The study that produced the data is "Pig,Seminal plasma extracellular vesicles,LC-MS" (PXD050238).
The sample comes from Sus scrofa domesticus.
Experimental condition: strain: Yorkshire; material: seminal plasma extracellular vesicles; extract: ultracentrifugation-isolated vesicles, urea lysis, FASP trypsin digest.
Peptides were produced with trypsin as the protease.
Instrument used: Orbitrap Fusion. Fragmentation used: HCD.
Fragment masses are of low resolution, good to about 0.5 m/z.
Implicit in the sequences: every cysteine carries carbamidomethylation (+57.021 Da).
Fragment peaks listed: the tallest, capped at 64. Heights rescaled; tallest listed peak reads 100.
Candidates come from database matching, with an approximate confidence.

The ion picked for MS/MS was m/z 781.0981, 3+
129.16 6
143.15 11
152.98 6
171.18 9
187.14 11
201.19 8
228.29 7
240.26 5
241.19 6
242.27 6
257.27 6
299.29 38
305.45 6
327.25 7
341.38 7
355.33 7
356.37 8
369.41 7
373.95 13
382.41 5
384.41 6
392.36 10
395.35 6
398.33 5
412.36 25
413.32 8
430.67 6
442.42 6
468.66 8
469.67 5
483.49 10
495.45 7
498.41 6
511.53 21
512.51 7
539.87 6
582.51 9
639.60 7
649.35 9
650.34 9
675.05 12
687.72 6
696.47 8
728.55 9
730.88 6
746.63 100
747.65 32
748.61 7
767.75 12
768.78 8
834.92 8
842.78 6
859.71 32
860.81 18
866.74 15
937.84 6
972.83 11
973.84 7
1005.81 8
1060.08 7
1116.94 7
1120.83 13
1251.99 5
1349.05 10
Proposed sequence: AVQLVQQVASSNGSILPSGLSASK, probability 0.99
Molecular formula: C100H173N29O35
Monoisotopic mass: 2340.2649 Da
Matched intensity: 61%
Backbone bonds with an ion: 15 of 23
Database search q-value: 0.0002
Order not fixed by the main ion series: A1-V2, S10-N12, G13-S14, S18-L20, A22-K24
Peak annotations: 143.15 is a2, 171.18 is b2, 299.29 is b3, 305.45 is y3, 373.95 is y8(2+), 392.36 is y4, 395.35 is b4-NH3, 412.36 is b4, 413.32 is b4 isotope, 430.67 is y9(2+), 483.49 is a5, 511.53 is b5, 512.51 is b5 isotope, 639.60 is b6, 649.35 is y7, 728.55 is y8-H2O, 746.63 is y8, 747.65 is y8 isotope, 767.75 is b7, 859.71 is y9, 860.81 is y9 isotope, 866.74 is b8, 937.84 is b9, 972.83 is y10, 973.84 is y10 isotope, 1116.94 is y12